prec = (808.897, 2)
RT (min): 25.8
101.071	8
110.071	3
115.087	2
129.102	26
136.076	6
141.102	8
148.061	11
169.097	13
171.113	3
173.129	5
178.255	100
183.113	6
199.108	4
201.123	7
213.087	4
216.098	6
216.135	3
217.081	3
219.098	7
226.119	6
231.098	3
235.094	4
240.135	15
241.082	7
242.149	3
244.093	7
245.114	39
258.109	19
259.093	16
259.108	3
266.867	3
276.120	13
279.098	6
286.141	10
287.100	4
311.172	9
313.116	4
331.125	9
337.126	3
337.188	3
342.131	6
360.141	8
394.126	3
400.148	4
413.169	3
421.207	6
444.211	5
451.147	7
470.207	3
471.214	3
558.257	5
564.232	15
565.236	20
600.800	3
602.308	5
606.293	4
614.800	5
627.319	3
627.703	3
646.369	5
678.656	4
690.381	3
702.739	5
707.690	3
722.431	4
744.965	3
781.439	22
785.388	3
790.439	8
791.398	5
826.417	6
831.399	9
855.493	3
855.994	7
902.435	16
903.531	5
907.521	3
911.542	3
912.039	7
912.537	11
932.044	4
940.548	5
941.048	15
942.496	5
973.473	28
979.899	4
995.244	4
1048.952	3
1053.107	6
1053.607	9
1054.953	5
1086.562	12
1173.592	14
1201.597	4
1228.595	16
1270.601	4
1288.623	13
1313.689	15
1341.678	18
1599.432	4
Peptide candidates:
1. ISQDSLAARDGNIQE | almost certain, 99%
Modified residues: none | Measured neutral mass: 1615.779 Da | Order not fixed by the main ion series: I1-S2, D10-N12
Fragment matches:
y9 973.473
y2-H2O 258.109
b13 1341.678
y2-NH3 259.093
b12 1228.595
y8 902.435
a13 1313.689
y11 1173.592
y12 1288.623
y2 276.120
y10 1086.562
y1 148.061
y7 831.399
b3-H2O 311.172
internal-SQD 331.125
immonium Q 101.071
b2 201.123
b2-H2O 183.113
b12++ 614.800
b4 444.211
b9 942.496
a2 173.129
internal-SQD-H2O 313.116
internal-DGN 287.100
b12-NH3++ 606.293
y12-H2O 1270.601

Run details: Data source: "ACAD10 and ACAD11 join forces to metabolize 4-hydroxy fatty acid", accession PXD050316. Species sampled: Homo sapiens. Recorded for this sample: material: cell lysate affinity pull-down; extract: anti-HA pull-down. The proteins underwent Glu-C digestion. Measured on Orbitrap Fusion Lumos (HCD).